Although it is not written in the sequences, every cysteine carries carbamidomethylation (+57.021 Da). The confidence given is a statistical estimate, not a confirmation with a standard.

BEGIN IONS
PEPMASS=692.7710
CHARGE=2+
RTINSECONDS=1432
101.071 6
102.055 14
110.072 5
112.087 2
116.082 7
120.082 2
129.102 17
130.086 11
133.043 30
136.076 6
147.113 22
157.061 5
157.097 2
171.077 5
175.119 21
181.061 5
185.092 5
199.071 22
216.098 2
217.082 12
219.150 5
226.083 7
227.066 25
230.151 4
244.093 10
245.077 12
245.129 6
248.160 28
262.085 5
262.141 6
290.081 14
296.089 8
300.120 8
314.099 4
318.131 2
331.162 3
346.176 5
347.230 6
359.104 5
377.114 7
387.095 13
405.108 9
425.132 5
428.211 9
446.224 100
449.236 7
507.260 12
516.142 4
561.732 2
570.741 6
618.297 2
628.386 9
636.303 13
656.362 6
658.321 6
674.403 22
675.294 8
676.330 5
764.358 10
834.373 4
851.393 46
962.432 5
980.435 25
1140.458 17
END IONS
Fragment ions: 147.11 y1 | 248.16 y2 | 347.23 y3 | 507.26 y4 | 636.30 y5 | 764.36 y6 | 851.39 y7 | 980.44 y8 | 1140.46 y9 | 570.74 y9++ | 245.08 b2 | 405.11 b3 | 129.10 y1-H2O | 130.09 y1-NH3 | 230.15 y2-H2O | 618.30 y5-H2O | 834.37 y7-NH3 | 962.43 y8-H2O | 561.73 y9-H2O++ | 227.07 b2-H2O | 387.10 b3-H2O | 516.14 b4-H2O | 102.06 a1 | 217.08 a2 | 377.11 a3 | 216.10 internal-SQ | 262.09 internal-CE-CO | 290.08 internal-CE | 101.07 Q immonium | 133.04 C(cam) immonium
Possible peptides:
1) (ac)-SDCESQECVTK (70%)
2) something unlisted (30%)
Neutral mass: 1383.527 Da

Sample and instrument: Sample from Homo sapiens. Proteolytic enzyme: trypsin. Spectra were recorded on Q Exactive Plus using HCD fragmentation.